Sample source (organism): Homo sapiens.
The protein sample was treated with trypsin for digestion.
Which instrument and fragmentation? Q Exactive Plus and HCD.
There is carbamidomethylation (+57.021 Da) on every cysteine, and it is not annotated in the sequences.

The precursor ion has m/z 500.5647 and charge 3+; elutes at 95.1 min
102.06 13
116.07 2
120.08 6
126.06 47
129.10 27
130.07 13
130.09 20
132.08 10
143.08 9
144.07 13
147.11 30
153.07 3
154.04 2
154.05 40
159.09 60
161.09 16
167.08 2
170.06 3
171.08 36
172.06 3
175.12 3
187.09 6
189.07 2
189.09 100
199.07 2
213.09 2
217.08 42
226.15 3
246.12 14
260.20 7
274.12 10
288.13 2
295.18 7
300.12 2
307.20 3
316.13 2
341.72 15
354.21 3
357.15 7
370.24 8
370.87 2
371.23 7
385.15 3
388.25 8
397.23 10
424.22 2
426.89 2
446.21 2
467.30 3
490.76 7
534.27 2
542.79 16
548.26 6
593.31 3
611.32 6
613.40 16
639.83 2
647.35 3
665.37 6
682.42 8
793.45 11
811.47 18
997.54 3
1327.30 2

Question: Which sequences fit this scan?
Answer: SETSWES(+79.97)PKQIK
Posterior probability: 99%

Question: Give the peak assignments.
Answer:
m/z 102.06: immonium E
m/z 129.10: y1-H2O
m/z 130.09: y1-NH3
m/z 147.11: y1
m/z 159.09: immonium W
m/z 189.09: a2
m/z 199.07: b2-H2O
m/z 217.08: b2
m/z 226.15: int. PK
m/z 246.12: int. SW-CO
m/z 260.20: y2
m/z 274.12: int. SW
m/z 288.13: int. WE-CO
m/z 300.12: b3-H2O
m/z 307.20: y5++
m/z 316.13: int. WE
m/z 341.72: y6-H3PO4++
m/z 354.21: int. PKQ
m/z 370.24: y3-H2O
m/z 371.23: y3-NH3
m/z 388.25: y3
m/z 446.21: y7-H2O++
m/z 467.30: int. PKQI
m/z 542.79: y9-H3PO4++
m/z 548.26: y8++
m/z 593.31: y10-H3PO4++
m/z 613.40: y5
m/z 682.42: y6-H3PO4
m/z 811.47: y7-H3PO4
m/z 997.54: y8-H3PO4

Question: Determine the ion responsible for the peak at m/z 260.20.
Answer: m/z 260.20 corresponds to y2, i.e. the last 2 residues (IK), charge 1+.

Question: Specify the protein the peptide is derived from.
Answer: Protein LYRIC (MTDH, Q86UE4), residues 562 to 573.

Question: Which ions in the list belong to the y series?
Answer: y1, y2, y3, y5 and y8.

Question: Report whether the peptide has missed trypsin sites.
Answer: Yes, 1; the enzyme did not cut after K9.